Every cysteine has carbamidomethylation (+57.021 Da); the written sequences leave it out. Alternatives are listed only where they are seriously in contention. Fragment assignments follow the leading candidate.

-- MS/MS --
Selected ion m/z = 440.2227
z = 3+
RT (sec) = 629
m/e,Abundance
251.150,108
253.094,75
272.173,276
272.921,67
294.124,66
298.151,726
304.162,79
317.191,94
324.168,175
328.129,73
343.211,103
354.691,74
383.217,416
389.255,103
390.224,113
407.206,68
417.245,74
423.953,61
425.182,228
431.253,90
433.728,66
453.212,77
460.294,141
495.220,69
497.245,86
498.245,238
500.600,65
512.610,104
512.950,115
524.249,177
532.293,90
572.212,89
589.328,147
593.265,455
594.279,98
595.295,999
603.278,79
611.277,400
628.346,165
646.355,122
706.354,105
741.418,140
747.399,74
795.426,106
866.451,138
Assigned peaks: 383.217 is y3 +HAR, 498.245 is y4 +D, 595.295 is y5 +P, 298.151 is y5++, 354.691 is y6++ +L, 795.426 is y7 +S, 866.451 is y8 +A, 433.728 is y8++, 324.168 is b3 +SHV, 453.212 is b4 +E, 524.249 is b5 +A, 611.277 is b6 +S, 593.265 is b6-H2O, 706.354 is b7-H2O
Putative IDs:
* SHVEASLPDHAR	near certain
Modifications: none | Formula: C55H87N19O19 | Calculated monoisotopic mass: 1317.6426 Da | Bond coverage: 7 of 11 | Observed mass: 1317.646 Da | Residues whose order the peaks leave open: S1-V3, H10-R12
Probable co-eluting peptide: HDTAM(ox)TGEATLR (3+, m/z 440.21): 253.094 is b2, 389.255 is y3, 425.182 is b4, 572.212 is b5, 589.328 is y5, 646.355 is y6, 747.399 is y7

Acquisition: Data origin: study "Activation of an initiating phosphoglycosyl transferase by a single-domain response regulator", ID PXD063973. The origin of the sample is Myxococcus xanthus DK 1622. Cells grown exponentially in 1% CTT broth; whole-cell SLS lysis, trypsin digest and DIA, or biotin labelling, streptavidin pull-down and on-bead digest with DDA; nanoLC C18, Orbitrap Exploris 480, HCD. Sample conditions: strain: DK1622 background; material: cells. Proteins were subjected to digestion with trypsin. The spectra come from Orbitrap Exploris 480, and fragmentation was by HCD.